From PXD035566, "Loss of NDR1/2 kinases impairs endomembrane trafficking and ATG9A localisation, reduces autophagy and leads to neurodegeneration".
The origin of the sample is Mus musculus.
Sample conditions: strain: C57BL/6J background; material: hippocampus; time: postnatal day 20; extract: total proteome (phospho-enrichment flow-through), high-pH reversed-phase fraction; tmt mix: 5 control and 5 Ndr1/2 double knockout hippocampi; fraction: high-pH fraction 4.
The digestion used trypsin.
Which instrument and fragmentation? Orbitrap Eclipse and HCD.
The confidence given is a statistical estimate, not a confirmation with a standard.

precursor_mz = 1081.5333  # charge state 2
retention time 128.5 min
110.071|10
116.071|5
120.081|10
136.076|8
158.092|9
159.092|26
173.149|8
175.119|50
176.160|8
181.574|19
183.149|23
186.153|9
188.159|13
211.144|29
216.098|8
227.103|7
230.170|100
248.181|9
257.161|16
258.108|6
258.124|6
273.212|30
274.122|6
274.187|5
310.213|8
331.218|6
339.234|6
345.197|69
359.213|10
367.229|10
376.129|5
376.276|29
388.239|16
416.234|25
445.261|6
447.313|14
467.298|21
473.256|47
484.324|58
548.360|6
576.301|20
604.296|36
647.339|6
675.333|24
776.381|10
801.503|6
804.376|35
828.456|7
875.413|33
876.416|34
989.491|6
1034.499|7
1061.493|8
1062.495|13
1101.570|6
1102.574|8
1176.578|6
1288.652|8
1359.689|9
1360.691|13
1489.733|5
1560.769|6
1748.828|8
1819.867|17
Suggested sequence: (tmt)-DAGMAEAWLC(cam)SQEPLVR
Reliability: firm
Mass error: +1.0 ppm
Intensity explained: 70%
Cleavages seen: 12 of 16
From protein: Spectrin beta chain (Sptbn2, Q68FG2)
Protein positions: 2021-2037
Protein's organism: Mus musculus
Precursor neutral mass: 2161.052 Da
Stretches of unproven order: L9-C10, S11-E13, P14-L15
Fragment matches:
110.071|10 = ?
116.071|5 = ?
120.081|10 = ?
136.076|8 = ?
158.092|9 = y1-NH3
159.092|26 = Imm-W
173.149|8 = ?
175.119|50 = y1
176.160|8 = ?
181.574|19 = ?
183.149|23 = int. PL-CO
186.153|9 = ?
188.159|13 = ?
211.144|29 = int. PL
216.098|8 = int. SQ
227.103|7 = int. EP
230.170|100 = cleaved tag
248.181|9 = ?
257.161|16 = y2-NH3
258.108|6 = int. QE
258.124|6 = int. AW
273.212|30 = ?
274.122|6 = int. LC(cam)
274.187|5 = y2
310.213|8 = int. PLV
331.218|6 = ?
339.234|6 = ?
345.197|69 = b1
359.213|10 = ?
367.229|10 = ?
376.129|5 = int. C(cam)SQ
376.276|29 = ?
388.239|16 = a2
416.234|25 = b2
445.261|6 = a3
447.313|14 = ?
467.298|21 = y4-NH3
473.256|47 = b3
484.324|58 = y4
548.360|6 = ?
576.301|20 = a4
604.296|36 = b4
647.339|6 = a5
675.333|24 = b5
776.381|10 = a6
801.503|6 = ?
804.376|35 = b6
828.456|7 = y7
875.413|33 = b7
876.416|34 = b7 M+1
989.491|6 = ?
1034.499|7 = ?
1061.493|8 = b8
1062.495|13 = ?
1101.570|6 = y9
1102.574|8 = ?
1176.578|6 = ?
1288.652|8 = ?
1359.689|9 = ?
1360.691|13 = ?
1489.733|5 = ?
1560.769|6 = ?
1748.828|8 = ?
1819.867|17 = ?